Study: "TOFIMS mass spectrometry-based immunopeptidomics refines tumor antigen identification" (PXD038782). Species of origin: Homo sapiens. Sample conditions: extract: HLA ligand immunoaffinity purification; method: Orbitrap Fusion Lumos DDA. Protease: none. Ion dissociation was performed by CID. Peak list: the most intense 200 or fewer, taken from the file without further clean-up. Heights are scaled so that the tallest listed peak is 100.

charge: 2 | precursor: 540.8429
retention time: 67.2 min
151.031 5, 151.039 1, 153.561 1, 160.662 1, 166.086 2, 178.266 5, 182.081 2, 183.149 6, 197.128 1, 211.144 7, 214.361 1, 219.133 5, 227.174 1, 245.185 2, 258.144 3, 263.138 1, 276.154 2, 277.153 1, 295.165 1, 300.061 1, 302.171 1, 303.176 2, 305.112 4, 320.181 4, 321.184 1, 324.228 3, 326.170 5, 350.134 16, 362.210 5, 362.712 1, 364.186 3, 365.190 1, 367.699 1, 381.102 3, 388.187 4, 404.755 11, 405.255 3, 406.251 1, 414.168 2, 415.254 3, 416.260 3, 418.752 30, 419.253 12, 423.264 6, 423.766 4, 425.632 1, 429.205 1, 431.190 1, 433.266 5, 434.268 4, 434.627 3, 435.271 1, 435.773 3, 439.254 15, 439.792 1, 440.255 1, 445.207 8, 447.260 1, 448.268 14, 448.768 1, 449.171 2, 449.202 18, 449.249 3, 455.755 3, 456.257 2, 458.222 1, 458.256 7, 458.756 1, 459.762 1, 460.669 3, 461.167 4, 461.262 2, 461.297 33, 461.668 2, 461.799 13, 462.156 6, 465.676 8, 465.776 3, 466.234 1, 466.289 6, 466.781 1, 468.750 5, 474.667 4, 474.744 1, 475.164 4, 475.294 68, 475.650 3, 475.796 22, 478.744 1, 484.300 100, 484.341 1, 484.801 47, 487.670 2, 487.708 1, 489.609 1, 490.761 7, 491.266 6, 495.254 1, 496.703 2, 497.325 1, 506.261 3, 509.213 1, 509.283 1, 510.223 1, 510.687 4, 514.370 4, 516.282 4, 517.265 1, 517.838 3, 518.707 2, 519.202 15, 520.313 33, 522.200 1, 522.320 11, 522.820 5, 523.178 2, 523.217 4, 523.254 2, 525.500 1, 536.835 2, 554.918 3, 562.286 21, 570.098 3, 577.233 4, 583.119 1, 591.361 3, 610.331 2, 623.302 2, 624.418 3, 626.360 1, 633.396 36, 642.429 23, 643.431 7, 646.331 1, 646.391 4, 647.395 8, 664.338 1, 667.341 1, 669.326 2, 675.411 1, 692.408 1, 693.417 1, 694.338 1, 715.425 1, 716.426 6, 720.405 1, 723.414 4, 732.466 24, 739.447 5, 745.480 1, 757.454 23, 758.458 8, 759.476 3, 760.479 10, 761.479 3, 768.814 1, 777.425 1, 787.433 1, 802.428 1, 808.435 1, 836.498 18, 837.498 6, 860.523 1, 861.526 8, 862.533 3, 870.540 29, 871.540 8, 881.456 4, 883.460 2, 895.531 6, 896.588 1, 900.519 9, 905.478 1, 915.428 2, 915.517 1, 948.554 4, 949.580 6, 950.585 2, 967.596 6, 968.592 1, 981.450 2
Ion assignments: a2 at 183.149; b2 at 211.144; y2-H2O at 227.174; y2 at 245.185; b3 at 324.228; int. PLD at 326.170; b6²⁺ at 362.210; b6²⁺+i at 362.712; b7²⁺ at 418.752; b7²⁺+i at 419.253; y7²⁺ at 435.773; b4 at 439.254; b4+i at 440.255; b8-H2O²⁺ at 466.289; b8²⁺ at 475.294; b8²⁺+i at 475.796; y8²⁺ at 484.300; y8²⁺+i at 484.801; y4 at 514.370; int. PLDQR at 610.331; y5 at 642.429; y5+i at 643.431; b6 at 723.414; y6-H2O at 739.447; y6 at 757.454; y6+i at 758.458; b7 at 836.498; b7+i at 837.498; y7 at 870.540; y7+i at 871.540; b8 at 949.580; b8+i at 950.585; y8 at 967.596; y8+i at 968.592
Proposed peptide: LPLDQRLLI (very high)
PTMs: none | Elemental formula: C50H89N13O13 | Monoisotopic mass: 1079.6703 Da | Precursor error: +0.9 ppm | Backbone bonds with an ion: 8 of 8 | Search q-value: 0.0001 | Protein: Kelch-like protein 3 (KLHL3, Q9UH77) | Taxon: Homo sapiens | Neutral mass: 1079.671 Da
Probable second peptide in the scan: KYLQILTSL, charge 2, m/z 539.83; its peaks: y2 at 219.133; y3 at 320.181; y4 at 433.266; b5 at 646.391; b6 at 759.476; b7 at 860.523